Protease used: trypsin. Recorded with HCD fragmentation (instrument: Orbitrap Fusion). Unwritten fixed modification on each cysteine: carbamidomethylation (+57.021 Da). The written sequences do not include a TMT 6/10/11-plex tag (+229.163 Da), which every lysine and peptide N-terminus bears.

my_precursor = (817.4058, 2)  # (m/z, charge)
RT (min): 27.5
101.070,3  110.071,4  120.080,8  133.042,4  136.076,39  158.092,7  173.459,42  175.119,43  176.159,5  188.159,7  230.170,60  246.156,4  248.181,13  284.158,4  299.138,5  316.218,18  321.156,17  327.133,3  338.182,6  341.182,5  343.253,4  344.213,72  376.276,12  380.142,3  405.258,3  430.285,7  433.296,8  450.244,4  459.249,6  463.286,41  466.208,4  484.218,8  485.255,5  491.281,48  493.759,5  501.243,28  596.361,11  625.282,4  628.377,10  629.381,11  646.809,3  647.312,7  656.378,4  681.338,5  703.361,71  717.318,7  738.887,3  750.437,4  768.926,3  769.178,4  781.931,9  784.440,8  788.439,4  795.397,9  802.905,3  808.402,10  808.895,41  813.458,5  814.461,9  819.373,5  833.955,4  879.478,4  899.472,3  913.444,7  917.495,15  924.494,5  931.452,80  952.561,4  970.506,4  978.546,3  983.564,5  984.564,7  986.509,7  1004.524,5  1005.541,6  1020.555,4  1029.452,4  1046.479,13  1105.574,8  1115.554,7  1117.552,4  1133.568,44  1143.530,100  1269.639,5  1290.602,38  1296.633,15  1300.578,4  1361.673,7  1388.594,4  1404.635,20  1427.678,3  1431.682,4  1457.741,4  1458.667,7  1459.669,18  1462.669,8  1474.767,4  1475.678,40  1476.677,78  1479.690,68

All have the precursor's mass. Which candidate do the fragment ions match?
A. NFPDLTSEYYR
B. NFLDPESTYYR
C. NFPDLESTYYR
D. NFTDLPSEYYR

Answer: A

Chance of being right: 99%
Marked peaks: y1 (175.119), y2 (338.182), y3 (501.243), y5 (717.318), y7 (931.452), y8 (1046.479), y9 (1143.530), y10 (1290.602), b1 (344.213), b2 (491.281), b4 (703.361), b6 (917.495), b7 (1004.524), b8 (1133.568), b9 (1296.633), y1-NH3 (158.092), y2-NH3 (321.156), y3-NH3 (484.218), y7-H2O (913.444), y8-NH3 (1029.452), b7-H2O (986.509), b8-H2O (1115.554), a1 (316.218), a2 (463.286), a8 (1105.574), precursor-H2O++ (808.402), precursor-NH3++ (808.895), YY-CO internal (299.138), YY internal (327.133), SEY internal (380.142), imm(F) (120.080), imm(Y) (136.076), cleaved tag (230.170)